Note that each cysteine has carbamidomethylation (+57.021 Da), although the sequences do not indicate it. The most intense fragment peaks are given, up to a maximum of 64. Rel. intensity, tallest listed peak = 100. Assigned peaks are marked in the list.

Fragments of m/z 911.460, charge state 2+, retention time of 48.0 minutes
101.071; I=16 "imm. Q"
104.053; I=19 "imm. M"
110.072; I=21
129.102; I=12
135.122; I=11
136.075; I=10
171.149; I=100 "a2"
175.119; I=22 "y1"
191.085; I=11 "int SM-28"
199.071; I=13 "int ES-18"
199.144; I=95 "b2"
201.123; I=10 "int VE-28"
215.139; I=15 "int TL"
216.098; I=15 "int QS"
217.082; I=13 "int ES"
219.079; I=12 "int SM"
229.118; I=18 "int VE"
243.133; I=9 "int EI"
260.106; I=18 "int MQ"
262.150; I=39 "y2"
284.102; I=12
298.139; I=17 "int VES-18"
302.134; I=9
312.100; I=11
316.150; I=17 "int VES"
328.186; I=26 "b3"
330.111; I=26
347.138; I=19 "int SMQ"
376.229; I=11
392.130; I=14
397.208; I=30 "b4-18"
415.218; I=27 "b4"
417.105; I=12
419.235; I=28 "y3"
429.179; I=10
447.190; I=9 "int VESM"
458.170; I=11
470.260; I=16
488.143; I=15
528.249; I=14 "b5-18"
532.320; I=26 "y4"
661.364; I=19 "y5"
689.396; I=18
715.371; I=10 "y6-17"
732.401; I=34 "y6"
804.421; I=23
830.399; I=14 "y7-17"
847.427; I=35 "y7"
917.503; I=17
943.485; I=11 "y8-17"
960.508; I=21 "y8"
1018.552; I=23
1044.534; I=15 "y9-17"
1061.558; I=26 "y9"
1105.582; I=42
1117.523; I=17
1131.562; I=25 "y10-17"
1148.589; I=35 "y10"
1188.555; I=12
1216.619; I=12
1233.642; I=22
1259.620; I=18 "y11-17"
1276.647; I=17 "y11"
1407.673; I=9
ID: VVESMQSTLDAEIR(+0.98)SR
Assignment confidence: fairly confident
PTMs: citrullination on R14
Calculated mass: 1820.8938 Da
Matched intensity: 70%
Backbone bonds with an ion: 14 of 15
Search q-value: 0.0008
Order not fixed by the main ion series: none

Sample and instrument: The biological source of the sample is Mus musculus. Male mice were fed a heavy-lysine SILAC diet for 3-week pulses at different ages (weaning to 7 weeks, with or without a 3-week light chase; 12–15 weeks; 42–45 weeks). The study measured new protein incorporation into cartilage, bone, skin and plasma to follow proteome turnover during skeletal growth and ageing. Experimental condition: treatment: pulsed SILAC heavy lysine diet. Protease used: trypsin. The peptide ions were fragmented by HCD.